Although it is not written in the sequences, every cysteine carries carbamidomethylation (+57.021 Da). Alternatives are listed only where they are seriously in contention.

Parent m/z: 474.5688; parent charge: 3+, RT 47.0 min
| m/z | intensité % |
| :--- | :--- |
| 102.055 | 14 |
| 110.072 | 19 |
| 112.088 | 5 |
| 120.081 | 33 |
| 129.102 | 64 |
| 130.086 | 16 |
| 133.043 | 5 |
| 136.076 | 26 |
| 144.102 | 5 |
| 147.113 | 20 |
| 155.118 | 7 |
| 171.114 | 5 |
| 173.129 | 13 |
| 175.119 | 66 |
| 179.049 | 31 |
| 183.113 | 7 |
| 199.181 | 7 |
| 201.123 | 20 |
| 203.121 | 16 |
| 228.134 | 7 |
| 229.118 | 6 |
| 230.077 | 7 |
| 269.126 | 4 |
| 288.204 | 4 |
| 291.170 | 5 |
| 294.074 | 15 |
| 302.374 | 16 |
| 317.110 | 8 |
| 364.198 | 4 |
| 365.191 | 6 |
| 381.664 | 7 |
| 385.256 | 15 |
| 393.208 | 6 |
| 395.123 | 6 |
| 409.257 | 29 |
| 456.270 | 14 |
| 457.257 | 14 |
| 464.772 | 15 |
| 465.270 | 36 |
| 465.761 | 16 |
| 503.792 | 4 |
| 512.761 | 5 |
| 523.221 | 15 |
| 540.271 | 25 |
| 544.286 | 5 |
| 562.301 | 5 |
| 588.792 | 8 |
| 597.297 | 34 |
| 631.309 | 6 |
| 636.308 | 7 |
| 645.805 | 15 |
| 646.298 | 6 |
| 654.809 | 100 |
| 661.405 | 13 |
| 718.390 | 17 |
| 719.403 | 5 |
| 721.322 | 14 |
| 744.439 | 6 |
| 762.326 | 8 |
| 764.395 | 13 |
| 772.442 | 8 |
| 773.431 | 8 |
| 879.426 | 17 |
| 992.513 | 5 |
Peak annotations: 133.043 imm C(cam); 179.049 y1; 201.123 a2; 229.118 b2; 294.074 y2; 317.110 int. DNS; 395.123 y3; 523.221 y4; 540.271 y9²⁺; 588.792 y10-NH3²⁺; 597.297 y10²⁺; 636.308 y5; 645.805 y11-H2O²⁺; 646.298 y11-NH3²⁺; 654.809 y11²⁺; 764.395 y6; 879.426 y7; 992.513 y8
Proposed peptides:
1) IDNSLDKLKTDC 99%
Modifications: only the fixed ones | Chemical formula: C58H100N16O23S | Monoisotopic mass: 1420.6868 Da | Precursor error: -1.6 ppm | Cleavages seen: 11 of 11 | Taxon: Homo sapiens | Residues whose order the peaks leave open: none

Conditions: Organism of origin: Homo sapiens. Experimental condition: material: cultured breast cancer cells. Peptides were fragmented with HCD.